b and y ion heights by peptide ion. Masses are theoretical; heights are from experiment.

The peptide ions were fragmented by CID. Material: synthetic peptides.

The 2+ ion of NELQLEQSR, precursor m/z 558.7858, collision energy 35
175.119(53)[y1] 244.093(477)[b2] 260.130(7)[y4²⁺]
262.151(186)[y2] 357.177(620)[b3] 390.210(298)[y3]
437.243(137)[y7²⁺] 485.235(262)[b4] 501.764(131)[y8²⁺]
519.252(675)[y4] 598.320(318)[b5] 632.336(801)[y5]
727.362(148)[b6] 760.395(999)[y6] 855.421(142)[b7]
873.479(925)[y7] 942.453(102)[b8] 1002.521(5)[y8]

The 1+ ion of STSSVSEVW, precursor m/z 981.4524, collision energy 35
276.119(2)[b3] 304.166(19)[y2] 363.151(11)[b4]
433.208(4)[y3] 462.219(57)[b5] 520.240(83)[y4]
549.251(20)[b6] 619.309(27)[y5] 678.294(195)[b7]
706.341(91)[y6] 777.362(999)[b8] 793.373(146)[y7]
894.420(28)[y8]

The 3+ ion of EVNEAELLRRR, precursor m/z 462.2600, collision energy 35
166.114(2)[y2²⁺] 175.119(37)[y1] 229.118(35)[b2]
244.164(107)[y3²⁺] 300.706(35)[y4²⁺] 331.220(3)[y2]
343.161(2)[b3] 357.248(203)[y5²⁺] 421.770(253)[y6²⁺]
457.288(818)[y7²⁺] 472.204(4)[b4] 521.809(430)[y8²⁺]
527.780(3)[b9²⁺] 543.241(4)[b5] 578.831(999)[y9²⁺]
600.405(2)[y4] 605.831(40)[b10²⁺] 628.365(13)[y10²⁺]
672.284(2)[b6] 713.489(35)[y5] 842.532(1)[y6]
898.452(1)[b8]

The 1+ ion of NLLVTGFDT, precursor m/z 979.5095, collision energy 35
341.218(250)[b3] 382.161(17)[y3] 439.182(22)[y4]
440.287(298)[b4] 540.230(643)[y5] 541.334(314)[b5]
598.356(193)[b6] 639.298(424)[y6] 745.424(999)[b7]
752.383(273)[y7] 860.451(814)[b8] 865.467(28)[y8]